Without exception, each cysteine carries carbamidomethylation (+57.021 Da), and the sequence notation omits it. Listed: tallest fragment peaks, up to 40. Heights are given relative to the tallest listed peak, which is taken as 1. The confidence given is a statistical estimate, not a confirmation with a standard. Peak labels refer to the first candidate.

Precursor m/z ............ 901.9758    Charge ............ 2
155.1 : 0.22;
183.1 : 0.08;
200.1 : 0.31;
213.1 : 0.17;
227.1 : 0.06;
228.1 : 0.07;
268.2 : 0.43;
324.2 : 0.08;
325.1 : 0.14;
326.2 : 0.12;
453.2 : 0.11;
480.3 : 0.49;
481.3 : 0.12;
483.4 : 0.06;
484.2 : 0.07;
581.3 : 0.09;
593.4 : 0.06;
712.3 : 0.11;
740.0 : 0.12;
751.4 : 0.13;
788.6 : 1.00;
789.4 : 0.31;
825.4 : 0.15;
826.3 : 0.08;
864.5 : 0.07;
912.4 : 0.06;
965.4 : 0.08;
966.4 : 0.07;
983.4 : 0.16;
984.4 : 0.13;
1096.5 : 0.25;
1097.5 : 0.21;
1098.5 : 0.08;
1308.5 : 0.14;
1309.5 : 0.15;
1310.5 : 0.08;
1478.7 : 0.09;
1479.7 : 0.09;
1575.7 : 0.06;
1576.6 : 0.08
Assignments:
155.1: y1
268.2: y2
480.3: y4
593.4: y5
751.4: y7
864.5: y8
1478.7: y13
740.0: y13^2+
1575.7: y14
788.6: y14^2+
228.1: b2
325.1: b3
200.1: a2
481.3: y4 iso1
1479.7: y13 iso1
Peptide matches: {"NLPPEEQMISALPDIK[Label:13C(6)15N(2)]": 0.99}
Chemical formula: C73[13C]6H131N17[15N]2O26S | Explained intensity: 53% | Backbone bonds with an ion: 8 of 15 | Observed mass: 1801.937 Da | Residues whose order the peaks leave open: N1-L2, P4-M8, S10-A11, P13-D14

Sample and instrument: The origin of the sample is Homo sapiens. Instrument of acquisition: Orbitrap Fusion. Fragment tolerance: 0.5 m/z.